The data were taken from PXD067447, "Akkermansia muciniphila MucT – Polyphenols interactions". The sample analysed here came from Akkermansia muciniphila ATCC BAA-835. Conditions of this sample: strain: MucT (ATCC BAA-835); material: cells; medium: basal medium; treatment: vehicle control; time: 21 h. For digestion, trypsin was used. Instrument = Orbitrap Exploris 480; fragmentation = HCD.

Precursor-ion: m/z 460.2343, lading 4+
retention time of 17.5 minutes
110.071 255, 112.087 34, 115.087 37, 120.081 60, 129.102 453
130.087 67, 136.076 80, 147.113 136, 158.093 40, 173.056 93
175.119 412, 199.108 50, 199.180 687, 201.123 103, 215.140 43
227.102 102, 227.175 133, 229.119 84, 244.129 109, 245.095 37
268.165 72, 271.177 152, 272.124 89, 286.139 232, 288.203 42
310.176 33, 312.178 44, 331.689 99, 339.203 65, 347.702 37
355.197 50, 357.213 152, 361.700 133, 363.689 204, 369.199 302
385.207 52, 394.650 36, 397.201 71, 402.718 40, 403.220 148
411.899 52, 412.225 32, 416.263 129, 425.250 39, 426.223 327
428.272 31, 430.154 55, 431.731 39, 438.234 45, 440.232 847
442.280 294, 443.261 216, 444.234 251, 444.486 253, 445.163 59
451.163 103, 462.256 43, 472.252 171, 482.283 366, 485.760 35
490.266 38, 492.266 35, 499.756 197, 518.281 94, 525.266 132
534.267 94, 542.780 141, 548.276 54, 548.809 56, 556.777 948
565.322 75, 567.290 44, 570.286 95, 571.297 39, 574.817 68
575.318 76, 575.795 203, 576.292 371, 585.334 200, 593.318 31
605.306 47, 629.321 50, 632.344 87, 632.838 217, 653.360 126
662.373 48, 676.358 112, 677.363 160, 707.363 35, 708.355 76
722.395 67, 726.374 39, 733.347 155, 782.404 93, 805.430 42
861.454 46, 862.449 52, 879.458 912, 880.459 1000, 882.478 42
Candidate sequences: {"RVSELHEFNPM[Oxidation]LGHR": 0.99}
Calculated mass: 1836.9053 Da
Precursor error: +1.5 ppm
Bond coverage: 11 of 14
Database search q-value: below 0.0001
Source protein: Pyruvate, phosphate dikinase (Amuc_1974, B2UNS1)
Residues: 691-705
Species: Akkermansia muciniphila
Measured neutral mass: 1836.908 Da
Explained peaks:
175.12,y1
312.18,y2
369.20,y3
482.28,y4
629.32,y5
726.37,y6
363.69,y6^2+
472.25,b4
585.33,b5
722.40,b6
361.70,b6^2+
426.22,b7^2+
499.76,b8^2+
556.78,b9^2+
605.31,b10^2+
158.09,y1-NH3
565.32,y5-CH4SO
662.37,y6-CH4SO
331.69,y6-CH4SO^2+
120.08,b2-NH3^2+
444.23,prec-CH4SO^4+
110.07,immonium H
112.09,immonium R-NH3
444.49,prec-CH4SO^4+ isotope
Further peaks fit a co-eluting peptide: LLDGVPEKSGAYK/3 at m/z 459.59, with y1 147.11, b2 227.18, y2 310.18, y4 438.23, y5 525.27, y6 653.36, y7 782.40, y8 879.46